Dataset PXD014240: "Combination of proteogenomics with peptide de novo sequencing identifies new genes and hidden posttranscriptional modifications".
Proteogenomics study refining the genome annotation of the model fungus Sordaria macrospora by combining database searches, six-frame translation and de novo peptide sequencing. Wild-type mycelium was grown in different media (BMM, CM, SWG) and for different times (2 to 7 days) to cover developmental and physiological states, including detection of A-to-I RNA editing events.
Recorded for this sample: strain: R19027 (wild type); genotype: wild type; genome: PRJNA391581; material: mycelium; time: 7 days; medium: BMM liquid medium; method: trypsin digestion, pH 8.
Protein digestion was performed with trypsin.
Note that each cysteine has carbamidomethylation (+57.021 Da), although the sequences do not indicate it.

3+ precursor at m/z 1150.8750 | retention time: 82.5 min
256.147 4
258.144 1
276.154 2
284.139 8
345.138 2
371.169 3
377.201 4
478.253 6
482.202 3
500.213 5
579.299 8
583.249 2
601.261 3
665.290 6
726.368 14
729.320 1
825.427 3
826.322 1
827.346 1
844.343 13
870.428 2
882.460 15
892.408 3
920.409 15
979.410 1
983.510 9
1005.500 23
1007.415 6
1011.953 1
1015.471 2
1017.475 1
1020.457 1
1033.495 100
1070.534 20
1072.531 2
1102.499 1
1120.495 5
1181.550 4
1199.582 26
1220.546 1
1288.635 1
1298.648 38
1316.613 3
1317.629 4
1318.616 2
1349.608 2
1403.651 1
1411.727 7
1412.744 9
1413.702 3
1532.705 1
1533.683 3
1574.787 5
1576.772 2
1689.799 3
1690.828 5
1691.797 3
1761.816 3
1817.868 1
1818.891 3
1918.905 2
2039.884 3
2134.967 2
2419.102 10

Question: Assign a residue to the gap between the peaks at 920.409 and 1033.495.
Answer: Gap of 113.086 observed, consistent with residue mass 113.084 for leucine or isoleucine (L/I).

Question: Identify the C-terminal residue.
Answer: Lysine, i.e. K.

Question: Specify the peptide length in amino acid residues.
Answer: Residues: 31.

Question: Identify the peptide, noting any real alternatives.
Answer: YTERDPSAIPWSETGADYIVESTGVFTTTEK
Estimated confidence: 99%
Close rivals: none found

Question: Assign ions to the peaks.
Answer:
mz,ion
1033.495,b9
1298.648,y12
1199.582,y11
1005.500,a9
1070.534,y10
920.409,b8
882.460,y8
726.368,y6
983.510,y9
579.299,y5
284.139,int. PW
1411.727,y13
665.290,b5
478.253,y4
500.213,int. PWSE
1574.787,y14
377.201,y3
1181.550,y11-H2O
2039.884,b18
892.408,a8
1761.816,b16
1316.613,b11
825.427,y7
371.169,int. PWS
1689.799,y15
601.261,int. PWSET
1015.471,b9-H2O
1918.905,y18
2134.967,y20
276.154,y2
345.138,int. TGAD
258.144,y2-H2O
1011.953,b18-NH3²⁺
1817.868,y17
1020.457,b18²⁺
1288.635,a11
1403.651,b12
1532.705,b13